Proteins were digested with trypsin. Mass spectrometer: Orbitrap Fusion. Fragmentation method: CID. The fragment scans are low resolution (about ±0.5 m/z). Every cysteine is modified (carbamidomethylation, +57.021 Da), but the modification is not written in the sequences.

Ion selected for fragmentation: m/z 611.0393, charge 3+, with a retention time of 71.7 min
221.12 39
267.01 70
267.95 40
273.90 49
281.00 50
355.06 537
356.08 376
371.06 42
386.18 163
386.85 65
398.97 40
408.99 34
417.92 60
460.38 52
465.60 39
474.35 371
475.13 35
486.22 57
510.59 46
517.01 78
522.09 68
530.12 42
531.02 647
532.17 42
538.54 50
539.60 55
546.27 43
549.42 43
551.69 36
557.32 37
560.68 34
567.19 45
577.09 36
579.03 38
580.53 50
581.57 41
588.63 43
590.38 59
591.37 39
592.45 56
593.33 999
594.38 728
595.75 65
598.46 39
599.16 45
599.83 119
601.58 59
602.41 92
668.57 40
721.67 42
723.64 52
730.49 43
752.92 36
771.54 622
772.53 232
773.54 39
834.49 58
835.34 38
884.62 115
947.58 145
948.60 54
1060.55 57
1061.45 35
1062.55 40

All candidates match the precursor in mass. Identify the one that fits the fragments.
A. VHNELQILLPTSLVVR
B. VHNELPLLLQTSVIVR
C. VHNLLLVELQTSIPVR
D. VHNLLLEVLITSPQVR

A. b and y ions with a match: 14 for A, 5 for B, 6 for C and 2 for D.

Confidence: 99%
Labelled peaks: y7 (771.54); y7++ (386.18); y8 (884.62); b5 (593.33); b7 (834.49); b8 (947.58); b8++ (474.35); b9 (1060.55); b9++ (531.02); y7 iso1 (772.53); b7 iso1 (835.34); b8 iso1 (948.60); b9 iso1 (1061.45)